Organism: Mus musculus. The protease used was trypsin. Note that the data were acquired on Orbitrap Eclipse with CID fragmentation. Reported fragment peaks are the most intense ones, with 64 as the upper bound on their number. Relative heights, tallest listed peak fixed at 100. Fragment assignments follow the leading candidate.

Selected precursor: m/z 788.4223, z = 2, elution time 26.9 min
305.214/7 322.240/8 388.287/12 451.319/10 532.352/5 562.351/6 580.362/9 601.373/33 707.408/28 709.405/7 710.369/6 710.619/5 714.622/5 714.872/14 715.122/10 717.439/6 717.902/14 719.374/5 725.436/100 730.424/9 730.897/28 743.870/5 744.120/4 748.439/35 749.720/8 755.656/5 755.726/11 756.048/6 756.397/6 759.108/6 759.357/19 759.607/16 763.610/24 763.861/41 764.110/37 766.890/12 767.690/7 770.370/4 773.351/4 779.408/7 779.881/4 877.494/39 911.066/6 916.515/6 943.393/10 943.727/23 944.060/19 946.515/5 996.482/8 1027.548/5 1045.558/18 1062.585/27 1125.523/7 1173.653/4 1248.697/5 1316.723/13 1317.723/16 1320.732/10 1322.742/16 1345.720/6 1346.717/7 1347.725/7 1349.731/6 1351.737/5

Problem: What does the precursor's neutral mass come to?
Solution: Applying (m/z − 1.00728) × 2 yields 1574.830 Da.

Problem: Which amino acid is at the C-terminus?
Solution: Lysine, K.

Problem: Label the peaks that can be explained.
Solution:
ion	m/z
y1	451.32
y2	580.36
y3	709.41
y5	877.49
b2	532.35
b6	996.48
b7	1125.52
y2-H2O	562.35
y6-H3PO4	946.52
b3-H3PO4	601.37
b7-H3PO4	1027.55
intact tag	305.21

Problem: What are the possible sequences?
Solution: (tmtpro)-ARS(ph)PAEEK(tmtpro) 0.99

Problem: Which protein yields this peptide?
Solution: Serine/threonine-protein kinase PRP4 homolog (Prp4k, Q61136), residues 256 to 263 (not unique: other genes encoding it, 1).